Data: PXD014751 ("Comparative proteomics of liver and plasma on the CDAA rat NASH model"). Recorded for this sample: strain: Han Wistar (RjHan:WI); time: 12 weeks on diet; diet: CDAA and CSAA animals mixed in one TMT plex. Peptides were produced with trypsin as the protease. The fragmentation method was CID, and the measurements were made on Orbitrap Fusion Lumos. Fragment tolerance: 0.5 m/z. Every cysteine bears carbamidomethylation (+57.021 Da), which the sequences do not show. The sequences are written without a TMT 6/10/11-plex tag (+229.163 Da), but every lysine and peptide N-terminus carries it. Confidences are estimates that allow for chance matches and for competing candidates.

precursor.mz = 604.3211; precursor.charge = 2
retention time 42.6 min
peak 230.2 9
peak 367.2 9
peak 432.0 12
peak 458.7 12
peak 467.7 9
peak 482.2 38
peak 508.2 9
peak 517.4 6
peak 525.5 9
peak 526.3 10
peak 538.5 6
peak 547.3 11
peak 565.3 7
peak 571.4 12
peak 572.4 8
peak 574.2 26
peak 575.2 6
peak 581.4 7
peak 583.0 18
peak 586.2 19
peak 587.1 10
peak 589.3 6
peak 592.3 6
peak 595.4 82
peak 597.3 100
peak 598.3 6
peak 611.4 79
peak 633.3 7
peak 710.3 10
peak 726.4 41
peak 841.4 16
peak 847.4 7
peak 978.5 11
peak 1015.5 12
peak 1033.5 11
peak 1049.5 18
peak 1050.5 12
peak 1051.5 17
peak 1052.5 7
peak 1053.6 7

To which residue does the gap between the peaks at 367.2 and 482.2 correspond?
Taking the difference yields 115.0, in agreement with aspartate (D), residue mass 115.0.

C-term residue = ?
R (arginine).

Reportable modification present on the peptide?
None to report.

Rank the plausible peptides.
HDDIHSVR 0.99

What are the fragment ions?
611.4 -> y5, 726.4 -> y6, 841.4 -> y7, 367.2 -> b1, 482.2 -> b2, 597.3 -> b3, 710.3 -> b4, 847.4 -> b5, 467.7 -> b6++, 1033.5 -> b7, 517.4 -> b7++, 1015.5 -> b7-H2O, 595.4 -> precursor-H2O++, 598.3 -> b3 isotope

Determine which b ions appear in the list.
b1, b2, b3, b4, b5, b6 and b7.

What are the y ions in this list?
y5, y6 and y7.

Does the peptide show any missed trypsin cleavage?
Zero.